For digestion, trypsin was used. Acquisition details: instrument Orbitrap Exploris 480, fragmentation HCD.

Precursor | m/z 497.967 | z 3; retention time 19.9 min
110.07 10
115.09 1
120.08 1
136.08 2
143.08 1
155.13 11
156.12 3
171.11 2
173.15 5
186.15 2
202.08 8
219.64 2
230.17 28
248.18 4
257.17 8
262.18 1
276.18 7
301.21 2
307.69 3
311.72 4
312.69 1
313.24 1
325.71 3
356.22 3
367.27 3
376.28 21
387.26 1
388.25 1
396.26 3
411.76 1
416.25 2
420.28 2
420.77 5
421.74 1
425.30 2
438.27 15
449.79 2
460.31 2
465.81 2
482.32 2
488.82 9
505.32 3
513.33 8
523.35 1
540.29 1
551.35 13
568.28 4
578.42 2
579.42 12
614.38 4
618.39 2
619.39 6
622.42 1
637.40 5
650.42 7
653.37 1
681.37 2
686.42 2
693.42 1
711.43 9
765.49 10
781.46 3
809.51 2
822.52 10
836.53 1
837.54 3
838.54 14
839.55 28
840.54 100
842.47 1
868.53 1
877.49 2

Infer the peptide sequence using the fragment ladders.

A precursor at m/z 497.967 with charge 3+ means a neutral mass of 1490.879 Da.

y series read C-terminus first; origin at water plus a proton (19.018):
y1 376.28: +357.26 = K(+229.16)
y2 513.33: +137.05 = H
y3 614.38: +101.05 = T
y4 711.43: +97.05 = P
y5 842.47: +131.04 = M
Whole peptide (MH+) minus the last y ion: 649.42 = an unresolved gap

Reading the b ions from the N-terminus, with a proton (1.007) as the start:
b1 301.21: +300.20 = A with the terminal +229.16
b2 438.27: +137.06 = H
b3 551.35: +113.08 = L/I
b4 650.42: +99.07 = V
b5 781.46: +131.04 = M

The spectrum matches [TMT6plex]-AHLVMPTHK[TMT6plex], whose calculated mass is 1490.880 Da. The ladders do not distinguish L from I.

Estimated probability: 99%
Assigned peaks: 110.07 (immonium H), 219.64 (b2^2), 230.17 (intact tag), 257.17 (y2^2), 276.18 (b3^2), 301.21 (b1), 307.69 (y3^2), 325.71 (b4^2), 356.22 (y4^2), 376.28 (y1), 421.74 (y5^2), 438.27 (b2), 513.33 (y2), 523.35 (a3), 551.35 (b3), 614.38 (y3), 622.42 (a4), 650.42 (b4), 693.42 (y4-H2O), 711.43 (y4), 781.46 (b5), 842.47 (y5)